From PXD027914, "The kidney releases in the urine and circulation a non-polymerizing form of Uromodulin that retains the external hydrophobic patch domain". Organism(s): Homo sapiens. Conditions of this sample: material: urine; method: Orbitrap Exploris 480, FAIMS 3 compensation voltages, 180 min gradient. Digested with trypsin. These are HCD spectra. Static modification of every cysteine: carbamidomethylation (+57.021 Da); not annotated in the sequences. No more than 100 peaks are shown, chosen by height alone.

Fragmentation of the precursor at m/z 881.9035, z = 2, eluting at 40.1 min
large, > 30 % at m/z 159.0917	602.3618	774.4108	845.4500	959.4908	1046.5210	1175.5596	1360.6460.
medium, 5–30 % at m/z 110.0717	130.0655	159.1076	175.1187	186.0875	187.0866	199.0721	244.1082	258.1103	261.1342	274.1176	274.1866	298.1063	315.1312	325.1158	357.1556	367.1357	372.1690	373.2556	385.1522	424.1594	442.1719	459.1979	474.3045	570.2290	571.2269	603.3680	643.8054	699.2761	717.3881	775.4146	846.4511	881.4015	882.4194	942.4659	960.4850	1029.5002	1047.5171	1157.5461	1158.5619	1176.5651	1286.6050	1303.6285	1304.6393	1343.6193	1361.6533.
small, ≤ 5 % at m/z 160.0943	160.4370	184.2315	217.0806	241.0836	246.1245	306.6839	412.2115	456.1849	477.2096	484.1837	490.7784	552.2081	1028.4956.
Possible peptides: {"ESWGQESNAGN[Deamidated]QTVVR": "secure"}
Modifications: deamidation on N11 | Mass error: +0.4 ppm | From protein: N-acetyllactosaminide beta-1,3-N-acetylglucosaminyltransferase 2 (B3GNT2, Q9NY97) | Location: 163-178 | Taxon: Homo sapiens | Neutral mass: 1761.792 Da
Fragment matches: 175.1187 y1, 274.1866 y2, 373.2556 y3, 474.3045 y4, 602.3618 y5, 717.3881 y6, 774.4108 y7, 845.4500 y8, 959.4908 y9, 1046.5210 y10, 1175.5596 y11, 1303.6285 y12, 1360.6460 y13, 217.0806 b2, 942.4659 y9-NH3, 1029.5002 y10-NH3, 1157.5461 y11-H2O, 1286.6050 y12-NH3, 643.8054 y12-NH3^2, 1343.6193 y13-NH3, 199.0721 b2-H2O, 385.1522 b3-H2O, 442.1719 b4-H2O, 570.2290 b5-H2O, 699.2761 b6-H2O, 186.0875 GQ internal, 244.1082 WG internal, 246.1245 SW-CO internal, 258.1103 QE internal, 274.1176 SW internal, 315.1312 GQE internal, 372.1690 WGQ internal, 459.1979 SWGQ internal, 159.0917 immonium W, 160.0943 immonium W isotope, 603.3680 y5 isotope, 775.4146 y7 isotope, 846.4511 y8 isotope, 1047.5171 y10 isotope, 1176.5651 y11 isotope, 1304.6393 y12 isotope, 1361.6533 y13 isotope